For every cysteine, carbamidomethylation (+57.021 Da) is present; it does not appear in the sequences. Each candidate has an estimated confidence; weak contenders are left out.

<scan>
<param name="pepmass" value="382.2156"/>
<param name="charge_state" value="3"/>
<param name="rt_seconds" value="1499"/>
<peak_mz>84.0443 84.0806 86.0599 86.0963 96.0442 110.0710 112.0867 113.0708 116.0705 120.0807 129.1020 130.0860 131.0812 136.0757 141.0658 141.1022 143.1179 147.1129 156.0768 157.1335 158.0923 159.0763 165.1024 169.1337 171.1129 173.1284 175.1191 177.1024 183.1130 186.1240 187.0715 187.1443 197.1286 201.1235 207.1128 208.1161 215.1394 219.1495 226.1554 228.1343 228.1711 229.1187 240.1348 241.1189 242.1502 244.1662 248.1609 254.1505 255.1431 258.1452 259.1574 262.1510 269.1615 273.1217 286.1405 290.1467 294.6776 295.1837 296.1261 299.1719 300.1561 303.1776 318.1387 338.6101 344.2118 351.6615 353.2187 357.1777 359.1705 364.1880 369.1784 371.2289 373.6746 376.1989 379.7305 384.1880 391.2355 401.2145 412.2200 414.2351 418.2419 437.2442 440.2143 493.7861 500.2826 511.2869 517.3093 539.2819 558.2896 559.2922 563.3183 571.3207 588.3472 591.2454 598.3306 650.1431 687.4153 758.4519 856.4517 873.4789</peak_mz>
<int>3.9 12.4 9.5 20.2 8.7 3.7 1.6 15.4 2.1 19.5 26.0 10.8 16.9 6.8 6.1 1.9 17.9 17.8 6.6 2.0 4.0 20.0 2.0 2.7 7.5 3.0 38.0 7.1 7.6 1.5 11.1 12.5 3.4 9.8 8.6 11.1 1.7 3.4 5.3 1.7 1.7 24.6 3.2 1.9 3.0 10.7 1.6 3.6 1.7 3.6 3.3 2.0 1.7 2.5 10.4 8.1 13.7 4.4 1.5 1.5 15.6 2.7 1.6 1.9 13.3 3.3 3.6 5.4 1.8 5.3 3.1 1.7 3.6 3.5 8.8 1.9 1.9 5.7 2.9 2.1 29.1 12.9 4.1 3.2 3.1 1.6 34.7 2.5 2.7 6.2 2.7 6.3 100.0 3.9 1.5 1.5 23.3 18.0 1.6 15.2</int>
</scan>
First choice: GTLDAVAVKDR
Est. probability: 0.99
Formula: C48H85N15O17
Intensity explained: 68%
Backbone bonds with an ion: 9 of 10
Stretches of unproven order: G1-T2
Annotation: 588.3472 y5+; 175.1191 y1+; 517.3093 y4+; 418.2419 y3+; 229.1187 internal LD; 687.4153 y6+; 86.0963 Imm-L/I; 159.0763 b2+; 758.4519 y7+; 143.1179 internal AV-CO; 131.0812 a2+; 300.1561 internal LDA; 873.4789 y8+; 294.6776 y5++; 344.2118 y6++; 437.2442 y8++; 187.1443 internal TL-CO; 84.0806 Imm-K-NH3; 187.0715 internal DA; 244.1662 a3+; 286.1405 internal DAV; 201.1235 internal LD-CO; 379.7305 y7++; 290.1467 y2+; 171.1129 internal AV; 571.3207 y5-NH3+; 141.0658 b2-H2O+; 401.2145 y3-NH3+; 357.1777 internal DAVA; 440.2143 b5-H2O+; 158.0923 y1-NH3+; 254.1505 b3-H2O+; 197.1286 internal TL-H2O; 259.1574 y4++; 493.7861 y9++; 369.1784 b4-H2O+; 500.2826 y4-NH3+; 242.1502 internal AVA; 539.2819 b6-H2O+; 273.1217 y2-NH3+; 414.2351 internal AVKD; 228.1711 internal VK; 215.1394 internal TL; 112.0867 Imm-R-NH3; 856.4517 y8-NH3+

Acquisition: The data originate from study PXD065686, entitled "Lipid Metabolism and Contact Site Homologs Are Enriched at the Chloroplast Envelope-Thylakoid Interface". Taxon: Lathyrus oleraceus. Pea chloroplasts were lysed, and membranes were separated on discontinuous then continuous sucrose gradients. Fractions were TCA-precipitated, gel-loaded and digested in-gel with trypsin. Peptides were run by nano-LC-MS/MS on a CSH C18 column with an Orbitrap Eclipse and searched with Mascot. The sample: material: chloroplast membrane fraction; extract: sucrose gradient membrane fraction, in-gel tryptic digest. Digested with trypsin. Spectra were acquired on Orbitrap Eclipse.